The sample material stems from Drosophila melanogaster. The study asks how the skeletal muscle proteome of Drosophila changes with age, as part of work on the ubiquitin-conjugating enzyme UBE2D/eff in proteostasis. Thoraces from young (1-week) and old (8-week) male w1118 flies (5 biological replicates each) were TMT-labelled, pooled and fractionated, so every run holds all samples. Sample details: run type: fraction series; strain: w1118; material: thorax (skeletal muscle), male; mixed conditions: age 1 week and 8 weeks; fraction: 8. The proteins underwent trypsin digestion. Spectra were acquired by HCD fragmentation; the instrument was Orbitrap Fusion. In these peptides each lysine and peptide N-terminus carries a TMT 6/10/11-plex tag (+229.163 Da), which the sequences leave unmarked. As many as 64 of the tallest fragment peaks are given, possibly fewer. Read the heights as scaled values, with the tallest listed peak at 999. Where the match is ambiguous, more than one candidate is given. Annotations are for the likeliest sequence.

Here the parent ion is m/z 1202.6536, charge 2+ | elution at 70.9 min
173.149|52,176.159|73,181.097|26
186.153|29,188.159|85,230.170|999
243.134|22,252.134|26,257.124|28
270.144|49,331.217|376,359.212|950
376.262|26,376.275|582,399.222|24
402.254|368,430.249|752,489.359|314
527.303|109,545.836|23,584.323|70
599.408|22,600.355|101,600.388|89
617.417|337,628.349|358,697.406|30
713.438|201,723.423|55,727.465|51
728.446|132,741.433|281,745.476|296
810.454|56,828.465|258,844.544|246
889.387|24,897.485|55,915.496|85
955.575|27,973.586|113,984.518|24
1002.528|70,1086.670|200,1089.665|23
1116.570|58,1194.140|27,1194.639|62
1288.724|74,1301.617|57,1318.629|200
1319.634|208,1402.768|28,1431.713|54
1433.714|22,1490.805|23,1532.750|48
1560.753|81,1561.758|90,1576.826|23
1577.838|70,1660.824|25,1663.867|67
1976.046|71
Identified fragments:
mz,ion
230.170,cleaved tag
243.134,int(LE)
252.134,int(APT-H2O)
257.124,int(QQ)
270.144,int(APT)
331.217,a1
359.212,b1
376.275,y1
399.222,int(PTLS)
402.254,a2
430.249,b2
489.359,y2
527.303,b3
599.408,y3-H2O
600.355,a4
600.388,y3-NH3
617.417,y3
628.349,b4
713.438,a5
723.423,b5-H2O
727.465,y4-H2O
728.446,y4-NH3
741.433,b5
745.476,y4
810.454,b6-H2O
828.465,b6
844.544,y5
897.485,b7-H2O
915.496,b7
955.575,y6-H2O
973.586,y6
984.518,b8-H2O
1002.528,b8
1086.670,y7
1116.570,b9
1194.140,p-NH3++
1194.639,p-NH3++ 13C
1288.724,y9
1318.629,b11
1319.634,b11 13C
1402.768,y10
1431.713,b12
1560.753,b13
1561.758,b13 13C
1576.826,y12
1663.867,y13
Candidates:
1. EAPTLSSSNSDLEVQQLK 99%
PTMs: only the fixed ones
Calculated mass: 2403.2899 Da
Precursor mass error: +1.2 ppm
Intensity explained: 92%
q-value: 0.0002